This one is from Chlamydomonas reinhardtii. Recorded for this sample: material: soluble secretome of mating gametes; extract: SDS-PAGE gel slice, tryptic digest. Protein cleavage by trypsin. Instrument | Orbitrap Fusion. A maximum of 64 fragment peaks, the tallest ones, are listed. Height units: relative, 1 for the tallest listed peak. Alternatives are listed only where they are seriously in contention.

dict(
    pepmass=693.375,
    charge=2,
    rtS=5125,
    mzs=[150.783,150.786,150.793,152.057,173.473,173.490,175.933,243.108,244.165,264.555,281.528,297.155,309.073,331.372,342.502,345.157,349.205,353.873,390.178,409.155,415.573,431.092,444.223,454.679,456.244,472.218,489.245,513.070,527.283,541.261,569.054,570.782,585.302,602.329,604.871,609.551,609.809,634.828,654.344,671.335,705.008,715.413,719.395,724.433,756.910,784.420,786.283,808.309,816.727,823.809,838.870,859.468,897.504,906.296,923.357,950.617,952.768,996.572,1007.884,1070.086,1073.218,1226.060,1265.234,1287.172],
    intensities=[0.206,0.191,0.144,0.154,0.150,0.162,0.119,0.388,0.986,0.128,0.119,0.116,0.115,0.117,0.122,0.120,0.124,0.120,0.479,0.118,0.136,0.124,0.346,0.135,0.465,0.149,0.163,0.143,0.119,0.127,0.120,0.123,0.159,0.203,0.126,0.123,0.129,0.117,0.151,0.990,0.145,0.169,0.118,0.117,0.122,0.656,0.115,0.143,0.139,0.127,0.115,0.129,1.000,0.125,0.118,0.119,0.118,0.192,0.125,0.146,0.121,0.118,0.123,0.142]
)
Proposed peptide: GGQFVLLGSAPDPK [99%]
Modified residues: none
Formula: C63H100N16O19
Bond coverage: 8 of 13
Observed mass: 1384.735 Da
Identified fragments:
897.50  y9
671.34  y7
244.17  y2
784.42  y8
390.18  b4
456.24  y4
243.11  b3
602.33  b6
996.57  y10
715.41  b7
489.25  b5
585.30  b6-NH3
472.22  b5-NH3
859.47  b9
527.28  y5